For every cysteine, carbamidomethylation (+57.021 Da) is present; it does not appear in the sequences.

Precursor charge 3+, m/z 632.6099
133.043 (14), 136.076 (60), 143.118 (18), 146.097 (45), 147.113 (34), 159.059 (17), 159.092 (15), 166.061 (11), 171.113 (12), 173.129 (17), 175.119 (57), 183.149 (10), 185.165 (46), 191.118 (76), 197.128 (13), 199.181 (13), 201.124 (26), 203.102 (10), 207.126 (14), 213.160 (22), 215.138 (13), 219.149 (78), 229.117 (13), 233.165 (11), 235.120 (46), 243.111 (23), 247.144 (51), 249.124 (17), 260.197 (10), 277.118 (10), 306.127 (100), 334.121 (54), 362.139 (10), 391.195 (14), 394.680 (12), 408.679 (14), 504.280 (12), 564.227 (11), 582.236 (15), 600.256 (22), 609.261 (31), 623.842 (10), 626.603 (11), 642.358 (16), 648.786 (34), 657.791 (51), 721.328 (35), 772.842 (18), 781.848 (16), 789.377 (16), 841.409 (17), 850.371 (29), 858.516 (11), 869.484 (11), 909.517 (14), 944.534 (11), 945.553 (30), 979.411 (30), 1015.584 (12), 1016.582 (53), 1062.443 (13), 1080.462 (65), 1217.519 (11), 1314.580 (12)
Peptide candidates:
  [Delta:H(2)C(2)]-FCFTPHTEEGCLSER, 0.85
  something else, 0.15
Calculated monoisotopic mass: 1894.7978 Da; Measured neutral mass: 1894.808 Da; Residues the ladder does not order: F1-C2, F3-T4, G10-C11, S13-E14
Peak assignments:
306.127 → a2
1080.462 → y9
175.119 → y1
334.121 → b2
657.791 → y11++
235.120 → int(PH)
146.097 → a1
721.328 → y6
648.786 → y11-H2O++
609.261 → y10++
979.411 → y8
850.371 → y7
201.124 → int(LS)
600.256 → y10-H2O++
772.842 → y13-H2O++
249.124 → int(FT)
173.129 → int(LS-CO)
781.848 → y13++
582.236 → b4
391.195 → y3
408.679 → b6++
133.043 → immonium C(cam)
1062.443 → y9-H2O
1314.580 → y11
504.280 → y4
626.603 → p-H2O+++
564.227 → b4-H2O
1217.519 → y10

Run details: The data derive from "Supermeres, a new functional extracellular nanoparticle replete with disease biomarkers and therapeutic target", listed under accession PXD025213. organism=Homo sapiens. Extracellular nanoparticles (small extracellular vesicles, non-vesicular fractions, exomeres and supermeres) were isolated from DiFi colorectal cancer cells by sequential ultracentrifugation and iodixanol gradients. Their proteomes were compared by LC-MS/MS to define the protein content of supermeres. Protease: trypsin. Mass spectrometer: Q Exactive Plus. Fragmentation method: HCD.